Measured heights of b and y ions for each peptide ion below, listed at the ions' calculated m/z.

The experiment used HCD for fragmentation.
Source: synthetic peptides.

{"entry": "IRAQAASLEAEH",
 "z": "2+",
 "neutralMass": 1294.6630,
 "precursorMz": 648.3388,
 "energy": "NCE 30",
 "peaks": [[156.077, 999, "y(1)"], [270.192, 30, "b(2)"], [285.119, 170, "y(2)"], [349.701, 10, "b(7)^2+"], [356.156, 180, "y(3)"], [406.243, 20, "b(8)^2+"], [469.288, 20, "b(4)"], [470.764, 80, "b(9)^2+"], [485.199, 50, "y(4)"], [506.283, 40, "b(10)^2+"], [540.325, 20, "b(5)"], [570.804, 10, "b(11)^2+"], [598.283, 20, "y(5)"], [611.362, 60, "b(6)"], [685.315, 40, "y(6)"], [698.394, 60, "b(7)"], [756.352, 30, "y(7)"], [811.478, 110, "b(8)"], [827.389, 20, "y(8)"], [940.521, 280, "b(9)"], [1011.558, 210, "b(10)"], [1026.485, 40, "y(10)"], [1140.601, 739, "b(11)"]]}

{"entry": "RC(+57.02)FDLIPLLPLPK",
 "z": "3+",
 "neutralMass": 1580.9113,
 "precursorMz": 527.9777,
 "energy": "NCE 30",
 "peaks": [[147.113, 10, "y(1)"], [244.166, 190, "y(2)"], [290.121, 30, "b(4)^2+"], [389.265, 529, "y(7)^2+"], [454.302, 270, "y(4)"], [567.386, 150, "y(5)"], [579.234, 460, "b(4)"], [680.471, 90, "y(6)"], [692.318, 999, "b(5)"], [777.523, 699, "y(7)"], [805.403, 330, "b(6)"]]}

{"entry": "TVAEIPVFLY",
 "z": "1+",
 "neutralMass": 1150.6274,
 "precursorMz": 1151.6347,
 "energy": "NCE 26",
 "peaks": [[201.123, 20, "b(2)"], [272.160, 20, "b(3)"], [401.203, 260, "b(4)"], [442.234, 60, "y(3)"], [514.287, 170, "b(5)"], [611.340, 40, "b(6)"], [638.355, 999, "y(5)"], [710.408, 70, "b(7)"], [751.439, 60, "y(6)"], [857.477, 170, "b(8)"], [970.561, 80, "b(9)"]]}

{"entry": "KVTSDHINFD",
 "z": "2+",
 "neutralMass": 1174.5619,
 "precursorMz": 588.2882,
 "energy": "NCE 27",
 "peaks": [[228.171, 160, "b(2)"], [281.113, 370, "y(2)"], [329.218, 50, "b(3)"], [334.672, 80, "b(6)^2+"], [391.214, 90, "b(7)^2+"], [395.156, 130, "y(3)"], [448.235, 999, "b(8)^2+"], [521.769, 609, "b(9)^2+"], [531.277, 80, "b(5)"], [645.299, 90, "y(5)"], [668.336, 290, "b(6)"], [760.326, 40, "y(6)"], [781.420, 509, "b(7)"], [847.358, 120, "y(7)"], [895.463, 290, "b(8)"], [948.406, 689, "y(8)"], [1047.474, 300, "y(9)"]]}

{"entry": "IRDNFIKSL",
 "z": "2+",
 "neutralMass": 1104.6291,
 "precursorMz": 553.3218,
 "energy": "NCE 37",
 "peaks": [[132.102, 117, "y(1)"], [219.134, 202, "y(2)"], [270.192, 53, "b(2)"], [323.669, 21, "b(5)^2+"], [347.229, 117, "y(3)"], [385.219, 74, "b(3)"], [487.775, 202, "b(8)^2+"], [496.780, 21, "y(8)^2+"], [499.262, 361, "b(4)"], [646.331, 999, "b(5)"], [759.415, 595, "b(6)"], [887.510, 287, "b(7)"], [992.552, 42, "y(8)"]]}

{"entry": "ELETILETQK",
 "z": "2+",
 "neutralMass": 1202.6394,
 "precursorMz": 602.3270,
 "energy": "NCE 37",
 "peaks": [[147.113, 230, "y(1)"], [243.134, 619, "b(2)"], [275.171, 210, "y(2)"], [372.177, 70, "b(3)"], [376.219, 819, "y(3)"], [473.224, 20, "b(4)"], [505.262, 440, "y(4)"], [586.308, 20, "b(5)"], [618.346, 999, "y(5)"], [731.430, 280, "y(6)"], [832.477, 380, "y(7)"], [961.520, 240, "y(8)"]]}

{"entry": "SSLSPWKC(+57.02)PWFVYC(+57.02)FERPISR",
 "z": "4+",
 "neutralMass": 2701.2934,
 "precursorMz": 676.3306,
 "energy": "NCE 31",
 "peaks": [[175.071, 140, "b(2)"], [175.119, 70, "y(1)"], [262.151, 10, "y(2)"], [288.155, 110, "b(3)"], [314.698, 30, "y(5)^2+"], [375.187, 140, "b(4)"], [379.219, 10, "y(6)^2+"], [452.754, 20, "y(7)^2+"], [472.288, 70, "y(4)"], [473.726, 20, "b(8)^2+"], [522.253, 20, "b(9)^2+"], [532.769, 90, "y(8)^2+"], [586.292, 80, "y(13)^3+"], [614.301, 440, "y(9)^2+"], [615.292, 130, "b(10)^2+"], [628.389, 30, "y(5)"], [639.636, 30, "y(14)^3+"], [658.320, 20, "b(6)"], [663.835, 589, "y(10)^2+"], [682.334, 80, "y(15)^3+"], [688.826, 20, "b(11)^2+"], [737.369, 999, "y(11)^2+"], [738.361, 280, "b(12)^2+"], [744.361, 80, "y(16)^3+"], [776.712, 330, "y(17)^3+"], [786.414, 20, "b(7)"], [805.722, 210, "y(18)^3+"], [830.409, 230, "y(12)^2+"], [843.417, 20, "y(19)^3+"], [872.428, 30, "y(20)^3+"], [878.935, 849, "y(13)^2+"], [946.445, 120, "b(8)"], [958.950, 529, "y(14)^2+"], [1022.998, 310, "y(15)^2+"], [1116.037, 70, "y(16)^2+"], [1229.577, 20, "b(10)"]]}